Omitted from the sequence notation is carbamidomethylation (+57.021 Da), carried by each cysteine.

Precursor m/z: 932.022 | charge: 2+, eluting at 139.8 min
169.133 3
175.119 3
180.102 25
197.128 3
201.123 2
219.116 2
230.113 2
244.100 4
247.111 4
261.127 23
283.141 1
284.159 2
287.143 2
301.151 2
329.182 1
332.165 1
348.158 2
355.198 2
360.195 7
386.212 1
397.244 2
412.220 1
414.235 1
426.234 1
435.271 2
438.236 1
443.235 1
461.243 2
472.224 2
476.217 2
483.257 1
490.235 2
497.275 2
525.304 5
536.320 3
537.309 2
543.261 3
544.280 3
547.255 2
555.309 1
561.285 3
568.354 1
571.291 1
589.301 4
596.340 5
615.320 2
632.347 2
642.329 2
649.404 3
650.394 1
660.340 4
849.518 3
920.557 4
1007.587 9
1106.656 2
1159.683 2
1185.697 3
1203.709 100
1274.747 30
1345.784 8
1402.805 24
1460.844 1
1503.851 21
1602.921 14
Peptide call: LM[Oxidation]VTGAAPVSATVLTFLR
Match confidence: confident
Lower-ranked matches: none
Molecular formula: C84H143N21O24S
Theoretical neutral mass: 1862.0336 Da
Matched intensity: 81%
Bonds covered: 14 of 17
Observed mass: 1862.029 Da
Order taken from the database: L1-M2, T12-V13, F16-L17
Ion assignments: {"175.119": "y1", "435.271": "y3", "536.320": "y4", "649.404": "y5", "849.518": "y7", "920.557": "y8", "1007.587": "y9", "1106.656": "y10", "1203.709": "y11", "1274.747": "y12", "1345.784": "y13", "1402.805": "y14", "1503.851": "y15", "1602.921": "y16", "261.127": "b2", "360.195": "b3", "461.243": "b4", "589.301": "b6", "660.340": "b7", "1185.697": "y11-H2O", "197.128": "b2-CH4SO", "397.244": "b4-CH4SO", "443.235": "b4-H2O", "525.304": "b6-CH4SO", "571.291": "b6-H2O", "596.340": "b7-CH4SO", "642.329": "b7-H2O", "632.347": "a7", "201.123": "int VT", "219.116": "int M[Oxidation]V-CO", "230.113": "int TGA", "247.111": "int M[Oxidation]V", "284.159": "int PVS", "301.151": "int TGAA", "329.182": "int VTGA", "348.158": "int M[Oxidation]VT", "355.198": "int APVS"}

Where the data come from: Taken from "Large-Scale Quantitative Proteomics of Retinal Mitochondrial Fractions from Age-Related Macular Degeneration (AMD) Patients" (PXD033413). Sample organism: Homo sapiens. Sample details: material: retinal pigment epithelium, organelle-enriched fraction; clinical group: early AMD (Minnesota Grading System stage 2). The protease here was trypsin. The data come from Orbitrap Fusion Lumos.